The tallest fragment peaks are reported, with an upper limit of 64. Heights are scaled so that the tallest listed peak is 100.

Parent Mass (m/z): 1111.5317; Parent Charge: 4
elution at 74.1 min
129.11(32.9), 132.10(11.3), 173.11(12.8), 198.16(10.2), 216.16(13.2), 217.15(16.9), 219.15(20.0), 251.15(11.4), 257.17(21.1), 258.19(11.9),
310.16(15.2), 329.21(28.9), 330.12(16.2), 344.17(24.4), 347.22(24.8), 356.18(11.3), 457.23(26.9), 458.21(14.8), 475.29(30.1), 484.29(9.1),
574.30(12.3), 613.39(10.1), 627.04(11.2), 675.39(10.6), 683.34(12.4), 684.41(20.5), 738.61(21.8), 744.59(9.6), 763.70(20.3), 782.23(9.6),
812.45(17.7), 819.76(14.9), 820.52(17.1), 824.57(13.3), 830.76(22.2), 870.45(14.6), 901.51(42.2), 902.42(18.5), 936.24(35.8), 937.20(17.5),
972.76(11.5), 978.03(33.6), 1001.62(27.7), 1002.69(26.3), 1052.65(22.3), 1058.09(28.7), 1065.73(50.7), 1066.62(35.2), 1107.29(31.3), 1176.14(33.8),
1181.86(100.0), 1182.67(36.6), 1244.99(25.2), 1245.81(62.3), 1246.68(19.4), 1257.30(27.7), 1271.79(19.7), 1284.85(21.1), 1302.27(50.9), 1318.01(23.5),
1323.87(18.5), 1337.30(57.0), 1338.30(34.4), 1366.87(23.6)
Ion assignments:
132.10,y1
217.15,a2
219.15,y2
329.21,y3-H2O
347.22,y3
356.18,b3-H2O
457.23,y5-H2O
475.29,y5
574.30,y6
627.04,b10++
675.39,y7
763.70,b13++
870.45,b7-H2O
901.51,y9
902.42,y9 13C
936.24,b16++
978.03,b26+++ or y19++
1001.62,b17++
1065.73,b18++
1181.86,b31+++
1244.99,b21++
1257.30,b33+++
1271.79,y12
1323.87,b35+++
1337.30,b23++
Leading candidate: MIEEEQKNHLSGEICEMQTEELAGNSQILKEPETVGAQSI (good, 90%)
Error: +1.1 ppm | Matched intensity: 45% | Backbone bonds with an ion: 15 of 39 | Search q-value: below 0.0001 | Source protein: Pericentriolar material 1 protein (Pcm1, Q9R0L6) | Neutral mass: 4442.098 Da | Order not fixed by the main ion series: M1-L10, S11-E13, I14-E16, T19-E21, L22-A23, G24-I28, L29-E31, P32-E33, G36-A37

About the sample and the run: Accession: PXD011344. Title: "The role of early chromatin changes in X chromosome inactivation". The sample is from Mus musculus. Sample details: strain: TX1072 female embryonic stem cell line or derived clone; material: embryonic stem cell nuclear extract; extract: anti-FLAG immunoprecipitation, on-bead digest. Protein digestion was performed with trypsin. Data were collected with HCD fragmentation on Orbitrap Fusion. Fragments were measured at unit resolution, so match them within 0.5 m/z.